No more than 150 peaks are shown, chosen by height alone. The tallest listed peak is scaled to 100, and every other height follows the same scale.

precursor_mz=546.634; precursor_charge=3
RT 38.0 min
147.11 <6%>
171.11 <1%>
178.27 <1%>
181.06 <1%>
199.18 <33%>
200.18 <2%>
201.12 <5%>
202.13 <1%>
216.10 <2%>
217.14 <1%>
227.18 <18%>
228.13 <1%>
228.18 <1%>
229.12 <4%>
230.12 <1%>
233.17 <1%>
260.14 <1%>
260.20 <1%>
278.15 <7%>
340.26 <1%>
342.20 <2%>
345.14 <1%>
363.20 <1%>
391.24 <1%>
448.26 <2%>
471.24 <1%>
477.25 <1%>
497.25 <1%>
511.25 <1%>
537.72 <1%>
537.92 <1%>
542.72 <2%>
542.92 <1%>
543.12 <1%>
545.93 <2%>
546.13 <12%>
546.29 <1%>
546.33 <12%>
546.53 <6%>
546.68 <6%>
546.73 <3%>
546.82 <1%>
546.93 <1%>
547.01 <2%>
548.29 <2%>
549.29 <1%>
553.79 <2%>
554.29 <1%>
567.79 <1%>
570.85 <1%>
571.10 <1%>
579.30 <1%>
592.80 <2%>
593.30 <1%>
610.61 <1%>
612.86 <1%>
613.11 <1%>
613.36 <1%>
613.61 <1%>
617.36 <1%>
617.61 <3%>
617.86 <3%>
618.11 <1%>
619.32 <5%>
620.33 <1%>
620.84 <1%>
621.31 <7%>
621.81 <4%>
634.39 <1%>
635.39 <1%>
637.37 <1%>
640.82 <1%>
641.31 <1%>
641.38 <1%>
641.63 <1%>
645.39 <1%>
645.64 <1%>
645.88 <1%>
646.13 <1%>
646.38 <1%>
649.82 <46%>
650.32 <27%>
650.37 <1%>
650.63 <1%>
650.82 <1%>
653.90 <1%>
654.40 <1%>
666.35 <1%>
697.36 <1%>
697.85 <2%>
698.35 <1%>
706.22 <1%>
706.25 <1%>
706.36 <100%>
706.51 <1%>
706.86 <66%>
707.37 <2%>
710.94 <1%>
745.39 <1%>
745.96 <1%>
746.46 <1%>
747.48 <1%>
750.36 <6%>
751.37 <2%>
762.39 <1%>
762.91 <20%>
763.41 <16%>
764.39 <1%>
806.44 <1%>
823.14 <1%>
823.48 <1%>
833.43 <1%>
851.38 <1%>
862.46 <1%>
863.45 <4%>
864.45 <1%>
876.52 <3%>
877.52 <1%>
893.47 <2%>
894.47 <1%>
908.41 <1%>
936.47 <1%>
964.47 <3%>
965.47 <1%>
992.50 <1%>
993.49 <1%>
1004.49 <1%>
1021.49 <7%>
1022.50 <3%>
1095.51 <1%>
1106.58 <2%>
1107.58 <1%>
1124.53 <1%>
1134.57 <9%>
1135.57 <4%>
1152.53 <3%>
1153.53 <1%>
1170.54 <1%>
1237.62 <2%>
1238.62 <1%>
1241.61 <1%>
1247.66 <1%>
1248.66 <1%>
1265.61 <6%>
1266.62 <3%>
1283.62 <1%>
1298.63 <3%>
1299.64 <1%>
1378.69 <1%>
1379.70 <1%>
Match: ILLGGYQSRAMGLMK, confident
Calculated monoisotopic mass: 1636.8793 Da
Matched intensity: 66%
Bonds covered: 13 of 14
Neutral mass: 1636.880 Da
Stretches of unproven order: R9-A10
Labelled peaks: 147.11 y1, 171.11 internal LG, 199.18 a2, 200.18 a2 isotope, 216.10 internal QS, 227.18 b2, 228.13 internal LGG, 228.18 b2 isotope, 260.14 y2-H2O, 278.15 y2, 340.26 b3, 391.24 y3, 448.26 y4, 471.24 y13(3+), 579.30 y5, 592.80 y10(2+), 593.30 y10(2+) isotope, 617.36 b6, 621.31 y11(2+), 621.81 y11(2+) isotope, 640.82 y12-H2O(2+), 641.31 y12-NH3(2+), 649.82 y12(2+), 650.32 y12(2+) isotope, 650.82 y12(2+) 2nd isotope, 697.36 y13-H2O(2+), 697.85 y13-NH3(2+), 698.35 y13-NH3(2+) isotope, 706.36 y13(2+), 706.86 y13(2+) isotope, 707.37 y13(2+) 2nd isotope, 762.91 y14(2+), 763.41 y14(2+) isotope, 806.44 y7, 893.47 y8, 894.47 y8 isotope, 1004.49 y9-NH3, 1241.61 y11, 1247.66 b12, 1248.66 b12 isotope, 1298.63 y12, 1299.64 y12 isotope

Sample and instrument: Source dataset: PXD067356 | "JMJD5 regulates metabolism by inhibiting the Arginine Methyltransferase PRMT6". Species in the dataset: Homo sapiens and Mus musculus. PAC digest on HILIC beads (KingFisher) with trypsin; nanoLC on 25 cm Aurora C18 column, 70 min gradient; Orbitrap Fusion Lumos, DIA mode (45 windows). Experimental condition: genotype: JMJD5 catalytically dead mutant. Digestion of the proteins employed trypsin. The instrument was Orbitrap Fusion Lumos, and the fragmentation method was HCD.